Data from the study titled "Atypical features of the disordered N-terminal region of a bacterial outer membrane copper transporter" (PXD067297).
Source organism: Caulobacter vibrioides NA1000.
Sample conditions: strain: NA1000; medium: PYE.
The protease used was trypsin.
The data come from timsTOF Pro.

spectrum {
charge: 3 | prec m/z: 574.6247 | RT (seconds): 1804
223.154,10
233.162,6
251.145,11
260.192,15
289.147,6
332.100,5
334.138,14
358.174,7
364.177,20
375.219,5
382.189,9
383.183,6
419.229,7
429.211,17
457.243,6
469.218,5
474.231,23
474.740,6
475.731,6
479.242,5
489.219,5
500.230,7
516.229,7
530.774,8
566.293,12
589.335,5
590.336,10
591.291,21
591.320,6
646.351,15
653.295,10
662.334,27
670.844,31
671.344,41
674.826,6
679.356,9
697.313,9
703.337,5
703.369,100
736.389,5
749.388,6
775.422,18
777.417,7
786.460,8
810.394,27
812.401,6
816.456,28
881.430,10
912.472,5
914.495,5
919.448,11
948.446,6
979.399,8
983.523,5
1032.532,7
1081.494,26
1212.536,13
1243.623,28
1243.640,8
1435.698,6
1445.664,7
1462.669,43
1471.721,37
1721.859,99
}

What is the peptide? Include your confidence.
HIMPPYAHLATDDLK
Confidence in the match: confident, 99%

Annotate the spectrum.
223.154,a2
251.145,b2
260.192,y2
358.174,PPY internal
364.177,b3-H2O
375.219,y3
382.189,b3
429.211,PPYA internal
469.218,PYAH internal
474.231,b8 2+
479.242,b4
530.774,b9 2+
566.293,b10 2+
591.291,y5
662.334,y6
670.844,y12 2+
671.344,y12 2+ isotope
679.356,PPYAHL internal
775.422,y7
810.394,b7
912.472,y8
983.523,y9
1243.623,y11
1462.669,b13
1471.721,y13
1721.859,parent

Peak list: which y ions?
y2, y3, y5, y6, y7, y8, y9, y11, y12 and y13.

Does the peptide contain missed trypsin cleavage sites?
There are none.

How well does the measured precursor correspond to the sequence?
Computed m/z 574.6275, giving -4.9 ppm error.